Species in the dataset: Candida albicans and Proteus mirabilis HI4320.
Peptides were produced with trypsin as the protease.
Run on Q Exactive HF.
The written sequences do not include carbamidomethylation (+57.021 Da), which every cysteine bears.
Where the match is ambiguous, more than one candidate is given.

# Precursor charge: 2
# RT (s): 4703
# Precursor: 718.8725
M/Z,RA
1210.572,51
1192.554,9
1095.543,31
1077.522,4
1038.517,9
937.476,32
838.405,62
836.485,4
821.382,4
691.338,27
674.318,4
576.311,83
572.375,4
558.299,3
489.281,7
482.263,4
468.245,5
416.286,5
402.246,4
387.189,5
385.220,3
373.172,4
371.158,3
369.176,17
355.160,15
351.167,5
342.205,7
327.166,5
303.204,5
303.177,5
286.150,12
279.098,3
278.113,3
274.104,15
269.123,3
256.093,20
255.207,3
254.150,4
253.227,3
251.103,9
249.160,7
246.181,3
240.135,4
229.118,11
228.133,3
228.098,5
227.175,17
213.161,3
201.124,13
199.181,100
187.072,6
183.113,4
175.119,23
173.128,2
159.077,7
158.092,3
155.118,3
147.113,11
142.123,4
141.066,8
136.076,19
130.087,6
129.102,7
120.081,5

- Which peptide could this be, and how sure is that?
  LIDGTVFDSSVQR (0.99)

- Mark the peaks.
  120.081,immonium F
141.066,int GT-H2O
158.092,y1-NH3
159.077,int GT
173.128,int TV-CO
175.119,y1
183.113,int TV-H2O
199.181,a2
201.124,int TV
227.175,b2
228.133,int VQ
229.118,int ID
256.093,int DGT-H2O
274.104,int DGT
286.150,y2-NH3
303.177,y2
342.205,b3
373.172,int DGTV
385.220,y3-NH3
387.189,int IDGT
402.246,y3
482.263,b5-H2O
489.281,y4
558.299,y5-H2O
576.311,y5
674.318,y6-NH3
691.338,y6
821.382,y7-NH3
838.405,y7
937.476,y8
1038.517,y9
1095.543,y10
1192.554,y11-H2O
1210.572,y11
Likely also present: ADIDYNTSEAHTTYGVLGVK, 3+, precursor 718.68. Ions: y1 147.113, b2 187.072, y2 246.181, y3 303.204, y4 416.286, y6 572.375, y8 836.485